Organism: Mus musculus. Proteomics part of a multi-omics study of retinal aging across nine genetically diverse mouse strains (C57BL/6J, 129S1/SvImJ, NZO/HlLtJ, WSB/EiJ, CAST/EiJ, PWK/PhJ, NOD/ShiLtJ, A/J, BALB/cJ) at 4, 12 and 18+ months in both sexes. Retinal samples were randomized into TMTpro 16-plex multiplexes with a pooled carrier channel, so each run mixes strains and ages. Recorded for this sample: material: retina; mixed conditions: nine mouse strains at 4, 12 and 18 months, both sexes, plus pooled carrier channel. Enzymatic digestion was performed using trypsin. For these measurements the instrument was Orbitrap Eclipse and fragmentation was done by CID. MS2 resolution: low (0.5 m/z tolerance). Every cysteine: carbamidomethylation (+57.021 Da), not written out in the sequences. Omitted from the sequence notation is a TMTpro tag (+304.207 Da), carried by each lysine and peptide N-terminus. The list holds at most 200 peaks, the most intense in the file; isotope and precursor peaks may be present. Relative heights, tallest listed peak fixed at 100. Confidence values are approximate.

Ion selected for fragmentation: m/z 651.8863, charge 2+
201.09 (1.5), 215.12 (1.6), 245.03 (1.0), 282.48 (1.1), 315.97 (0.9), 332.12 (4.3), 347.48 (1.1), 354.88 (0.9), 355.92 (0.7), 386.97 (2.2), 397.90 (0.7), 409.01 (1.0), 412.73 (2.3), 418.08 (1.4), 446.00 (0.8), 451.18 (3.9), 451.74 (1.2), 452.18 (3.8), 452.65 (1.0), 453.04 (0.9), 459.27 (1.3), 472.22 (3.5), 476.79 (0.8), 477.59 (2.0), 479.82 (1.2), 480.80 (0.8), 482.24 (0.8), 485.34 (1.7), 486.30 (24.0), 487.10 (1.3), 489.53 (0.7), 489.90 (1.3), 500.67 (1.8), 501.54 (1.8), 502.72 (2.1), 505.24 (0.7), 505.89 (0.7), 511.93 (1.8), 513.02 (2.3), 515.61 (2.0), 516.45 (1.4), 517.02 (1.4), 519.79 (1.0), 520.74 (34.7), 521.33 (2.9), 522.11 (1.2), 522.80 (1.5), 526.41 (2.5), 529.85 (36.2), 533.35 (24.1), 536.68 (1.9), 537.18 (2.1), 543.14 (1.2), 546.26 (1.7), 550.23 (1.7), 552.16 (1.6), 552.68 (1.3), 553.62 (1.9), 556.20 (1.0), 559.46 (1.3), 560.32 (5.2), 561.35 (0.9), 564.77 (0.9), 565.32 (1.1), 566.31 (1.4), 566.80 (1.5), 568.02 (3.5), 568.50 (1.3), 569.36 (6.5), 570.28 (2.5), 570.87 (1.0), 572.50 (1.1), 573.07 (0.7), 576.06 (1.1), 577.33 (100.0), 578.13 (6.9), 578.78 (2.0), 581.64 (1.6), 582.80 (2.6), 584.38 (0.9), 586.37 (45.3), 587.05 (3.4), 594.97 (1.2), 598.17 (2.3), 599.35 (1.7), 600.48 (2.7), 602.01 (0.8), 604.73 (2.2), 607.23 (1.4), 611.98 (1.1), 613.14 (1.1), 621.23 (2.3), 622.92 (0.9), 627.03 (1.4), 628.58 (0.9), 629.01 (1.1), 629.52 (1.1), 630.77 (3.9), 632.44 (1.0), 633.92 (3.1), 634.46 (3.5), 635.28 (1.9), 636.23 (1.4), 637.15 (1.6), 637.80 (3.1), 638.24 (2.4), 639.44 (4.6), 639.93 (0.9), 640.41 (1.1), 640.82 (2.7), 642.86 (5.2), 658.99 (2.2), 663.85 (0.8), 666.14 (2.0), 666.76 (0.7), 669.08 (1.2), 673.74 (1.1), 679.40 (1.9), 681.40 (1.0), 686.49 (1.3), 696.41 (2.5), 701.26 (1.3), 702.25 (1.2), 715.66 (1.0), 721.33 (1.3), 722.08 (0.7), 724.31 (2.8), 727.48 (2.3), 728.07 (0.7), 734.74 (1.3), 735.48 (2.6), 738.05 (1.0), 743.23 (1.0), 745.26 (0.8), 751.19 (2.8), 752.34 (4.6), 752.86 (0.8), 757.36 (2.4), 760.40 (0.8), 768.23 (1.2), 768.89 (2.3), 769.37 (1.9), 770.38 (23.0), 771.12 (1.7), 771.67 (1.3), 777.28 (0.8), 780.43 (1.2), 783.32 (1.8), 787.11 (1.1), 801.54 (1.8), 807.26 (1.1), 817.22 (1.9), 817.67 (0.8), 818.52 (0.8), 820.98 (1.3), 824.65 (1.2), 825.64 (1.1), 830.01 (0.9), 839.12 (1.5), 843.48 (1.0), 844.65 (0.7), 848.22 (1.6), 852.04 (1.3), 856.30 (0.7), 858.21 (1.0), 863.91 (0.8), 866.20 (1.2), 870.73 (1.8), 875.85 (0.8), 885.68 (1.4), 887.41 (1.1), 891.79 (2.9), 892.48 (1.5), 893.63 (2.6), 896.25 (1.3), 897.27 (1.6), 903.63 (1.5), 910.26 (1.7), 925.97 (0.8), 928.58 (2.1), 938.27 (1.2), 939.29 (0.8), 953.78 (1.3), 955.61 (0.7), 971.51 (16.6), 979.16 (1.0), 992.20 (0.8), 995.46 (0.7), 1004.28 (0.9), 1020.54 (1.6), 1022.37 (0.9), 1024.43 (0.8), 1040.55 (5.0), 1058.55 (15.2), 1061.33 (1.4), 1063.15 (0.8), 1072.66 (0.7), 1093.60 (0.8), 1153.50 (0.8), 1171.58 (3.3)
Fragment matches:
332.12,y3
533.35,b2
642.86,precursor-H2O^2
727.48,b4
752.34,y7-H2O
770.38,y7
971.51,b6
1040.55,b7-H2O
1058.55,b7
1171.58,b8
Possible peptides:
1. LDPPPFSLI [0.99]
PTMs: only the fixed ones | Chemical formula: C57[13C]7H100N10[15N]2O16 | Intensity explained: 16% | Bonds covered: 5 of 8 | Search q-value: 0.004 | Residues the ladder does not order: L1-D2, P5-F6